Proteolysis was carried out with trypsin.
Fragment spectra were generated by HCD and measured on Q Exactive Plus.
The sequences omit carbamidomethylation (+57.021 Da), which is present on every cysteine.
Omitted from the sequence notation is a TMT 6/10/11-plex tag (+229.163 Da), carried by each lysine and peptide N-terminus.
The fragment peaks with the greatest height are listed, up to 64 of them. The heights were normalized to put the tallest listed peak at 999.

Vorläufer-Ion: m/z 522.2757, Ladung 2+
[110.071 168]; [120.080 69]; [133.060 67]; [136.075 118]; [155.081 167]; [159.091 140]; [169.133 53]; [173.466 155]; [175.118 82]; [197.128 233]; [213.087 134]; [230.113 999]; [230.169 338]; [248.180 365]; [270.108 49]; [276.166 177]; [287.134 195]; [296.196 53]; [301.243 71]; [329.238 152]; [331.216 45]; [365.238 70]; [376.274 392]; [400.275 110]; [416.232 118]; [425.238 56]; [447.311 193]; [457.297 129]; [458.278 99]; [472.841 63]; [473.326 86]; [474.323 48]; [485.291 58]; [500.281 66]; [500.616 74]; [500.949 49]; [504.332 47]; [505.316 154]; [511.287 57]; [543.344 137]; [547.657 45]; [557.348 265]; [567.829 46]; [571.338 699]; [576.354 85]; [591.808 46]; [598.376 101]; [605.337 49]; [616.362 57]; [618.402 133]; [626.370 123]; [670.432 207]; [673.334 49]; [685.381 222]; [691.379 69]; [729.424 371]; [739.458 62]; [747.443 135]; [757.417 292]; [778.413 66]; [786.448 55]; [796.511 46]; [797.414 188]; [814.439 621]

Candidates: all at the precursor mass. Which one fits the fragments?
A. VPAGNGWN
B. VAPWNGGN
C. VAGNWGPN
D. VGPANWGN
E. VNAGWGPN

Which one? C, VAGNWGPN.

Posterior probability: 0.99
Peak annotations:
- 133.060: y1
- 230.113: y2
- 287.134: y3
- 329.238: b1
- 400.275: b2
- 457.297: b3
- 571.338: b4
- 757.417: b5
- 814.439: b6
- 213.087: y2-NH3
- 270.108: y3-NH3
- 797.414: b6-NH3
- 301.243: a1
- 543.344: a4
- 729.424: a5
- 786.448: a6
- 159.091: W immonium
- 230.169: intact tag